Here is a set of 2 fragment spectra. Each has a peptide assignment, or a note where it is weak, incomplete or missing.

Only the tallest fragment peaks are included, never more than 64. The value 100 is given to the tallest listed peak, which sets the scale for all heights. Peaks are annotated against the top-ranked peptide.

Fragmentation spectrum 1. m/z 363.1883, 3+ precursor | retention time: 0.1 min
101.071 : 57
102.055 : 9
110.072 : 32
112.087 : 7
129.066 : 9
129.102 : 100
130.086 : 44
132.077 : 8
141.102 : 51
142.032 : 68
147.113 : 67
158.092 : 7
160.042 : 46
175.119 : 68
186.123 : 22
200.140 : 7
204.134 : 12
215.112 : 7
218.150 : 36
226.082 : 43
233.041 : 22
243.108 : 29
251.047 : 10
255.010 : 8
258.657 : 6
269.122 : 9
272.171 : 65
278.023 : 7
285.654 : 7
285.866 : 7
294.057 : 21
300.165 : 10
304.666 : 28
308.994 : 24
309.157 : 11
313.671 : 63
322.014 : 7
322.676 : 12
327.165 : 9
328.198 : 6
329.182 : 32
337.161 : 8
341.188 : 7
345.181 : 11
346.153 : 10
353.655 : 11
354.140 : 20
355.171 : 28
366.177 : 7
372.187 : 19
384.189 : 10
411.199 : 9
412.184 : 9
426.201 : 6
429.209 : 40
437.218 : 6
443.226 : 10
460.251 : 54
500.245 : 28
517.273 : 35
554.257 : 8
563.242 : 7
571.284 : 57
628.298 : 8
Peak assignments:
- y1 +K, 147.11
- y2 +A, 218.15
- y4 +NQ, 460.25
- b1 +[+57.0215]-K, 186.12
- b3 +GE, 372.19
- b4 +G, 429.21
- b5 +A, 500.25
- b6 +Q, 628.30
- y1-H2O, 129.10
- y1-NH3, 130.09
- y2-H2O, 200.14
- y3-H2O, 328.20
- y3-NH3, 329.18
- y4-NH3, 443.23
- y5-NH3, 571.28
- b4-H2O, 411.20
- b4-NH3, 412.18
- immonium Q, 101.07
- immonium E, 102.06
Ranked matches:
  [+57.0215]-KGEGAQNQAK: likely
  K[+57.0215]GEGAQNQAK: unlikely
  KGE[+57.0215]GAQNQAK: unlikely
The fragments leave the site open.

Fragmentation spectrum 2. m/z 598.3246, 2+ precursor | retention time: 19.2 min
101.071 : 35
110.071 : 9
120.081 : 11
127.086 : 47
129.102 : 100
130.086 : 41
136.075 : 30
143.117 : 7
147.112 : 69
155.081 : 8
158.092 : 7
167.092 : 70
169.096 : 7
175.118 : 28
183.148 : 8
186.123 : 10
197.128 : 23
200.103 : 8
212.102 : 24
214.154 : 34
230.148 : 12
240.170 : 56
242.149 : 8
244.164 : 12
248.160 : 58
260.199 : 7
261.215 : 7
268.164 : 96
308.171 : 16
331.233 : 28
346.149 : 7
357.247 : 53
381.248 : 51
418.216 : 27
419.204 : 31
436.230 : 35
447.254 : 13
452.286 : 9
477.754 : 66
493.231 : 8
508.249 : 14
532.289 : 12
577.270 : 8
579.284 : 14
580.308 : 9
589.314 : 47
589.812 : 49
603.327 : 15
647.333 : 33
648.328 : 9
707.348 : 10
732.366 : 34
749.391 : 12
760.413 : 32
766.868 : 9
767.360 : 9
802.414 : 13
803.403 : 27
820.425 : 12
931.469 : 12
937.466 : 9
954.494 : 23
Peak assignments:
- y1 +K, 147.11
- y2 +T, 248.16
- y4 +AQ, 447.25
- y6 +AE, 647.33
- y7 +L, 760.41
- y8 +H[+57.0215], 954.49
- y8 2+, 477.75
- b2 +QL, 242.15
- b3 +H[+57.0215], 436.23
- b6 +LAE, 749.39
- b7 +A, 820.43
- y1-H2O, 129.10
- y1-NH3, 130.09
- y2-H2O, 230.15
- y8-NH3, 937.47
- b3-H2O, 418.22
- b3-NH3, 419.20
- b4-NH3, 532.29
- b5-NH3, 603.33
- b6-NH3, 732.37
- b7-H2O, 802.41
- b7-NH3, 803.40
- b8-NH3, 931.47
- a1, 101.07
- a2, 214.15
- prec-H2O 2+, 589.31
- prec-NH3 2+, 589.81
- int. AQ, 200.10
- int. LH[+57.0215], 308.17
- int. H[+57.0215]LAE, 508.25
- immonium H, 110.07
Ranked matches:
  QLH[+57.0215]LAEAQTK: probable
Modifications: carbamidomethylation on H3 | Explained intensity: 57% | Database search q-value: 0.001

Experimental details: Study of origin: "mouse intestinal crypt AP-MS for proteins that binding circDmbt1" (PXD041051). Sample origin: Mus musculus. Sample conditions: material: intestinal crypt protein extract; treatment: circDmbt1 RNA probe pull-down; extract: biotin RNA probe pull-down eluate. Peptides were generated by digestion with trypsin. Precursors were fragmented using HCD; instrument: Q Exactive.